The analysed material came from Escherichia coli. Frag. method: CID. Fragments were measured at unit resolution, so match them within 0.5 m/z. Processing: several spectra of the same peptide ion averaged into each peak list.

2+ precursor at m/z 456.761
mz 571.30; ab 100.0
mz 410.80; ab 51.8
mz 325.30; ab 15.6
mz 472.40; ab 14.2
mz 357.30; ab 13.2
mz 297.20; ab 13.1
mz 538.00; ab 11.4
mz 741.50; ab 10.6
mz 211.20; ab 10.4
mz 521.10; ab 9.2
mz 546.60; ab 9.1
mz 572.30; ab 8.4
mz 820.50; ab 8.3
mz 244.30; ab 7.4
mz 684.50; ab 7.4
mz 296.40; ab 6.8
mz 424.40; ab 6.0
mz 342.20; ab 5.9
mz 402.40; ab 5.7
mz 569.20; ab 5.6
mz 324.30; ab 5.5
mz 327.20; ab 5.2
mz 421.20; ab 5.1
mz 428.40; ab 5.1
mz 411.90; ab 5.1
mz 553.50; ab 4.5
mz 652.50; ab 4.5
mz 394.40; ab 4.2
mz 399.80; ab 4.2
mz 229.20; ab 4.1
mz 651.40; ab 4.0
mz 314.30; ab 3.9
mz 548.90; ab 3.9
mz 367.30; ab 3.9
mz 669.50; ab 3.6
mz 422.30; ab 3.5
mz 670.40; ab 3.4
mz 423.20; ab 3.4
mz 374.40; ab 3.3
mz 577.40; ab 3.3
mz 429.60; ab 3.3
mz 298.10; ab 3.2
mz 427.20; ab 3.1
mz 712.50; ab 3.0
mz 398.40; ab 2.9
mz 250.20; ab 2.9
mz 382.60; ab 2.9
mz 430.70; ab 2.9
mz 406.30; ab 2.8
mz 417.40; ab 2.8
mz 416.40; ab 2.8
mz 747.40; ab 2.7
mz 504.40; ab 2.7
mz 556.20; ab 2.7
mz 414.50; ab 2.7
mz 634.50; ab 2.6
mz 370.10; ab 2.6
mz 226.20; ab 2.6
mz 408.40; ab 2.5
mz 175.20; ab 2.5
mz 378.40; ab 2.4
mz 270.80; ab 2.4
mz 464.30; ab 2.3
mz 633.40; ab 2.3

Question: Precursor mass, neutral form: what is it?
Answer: By the relation M = (m/z − 1.00728) × 2, M is 911.507 Da.

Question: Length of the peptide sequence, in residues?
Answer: 9 amino acid residues.

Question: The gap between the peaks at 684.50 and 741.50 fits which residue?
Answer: A gap of 57.00 fits glycine (G), residue mass 57.02.

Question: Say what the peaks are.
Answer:
y2 +PK: 244.30
y3 +L: 357.30
y4 +D: 472.40
y5 +V: 571.30
y6 +I: 684.50
y7 +G: 741.50
b3 +GNG: 229.20
b4 +I: 342.20
b7 +VDL: 669.50
y2-H2O: 226.20
b3-H2O: 211.20
b4-H2O: 324.30
b4-NH3: 325.30
b7-H2O: 651.40
y5 13C: 572.30

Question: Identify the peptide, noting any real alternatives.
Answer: GNGIVDLPK, secure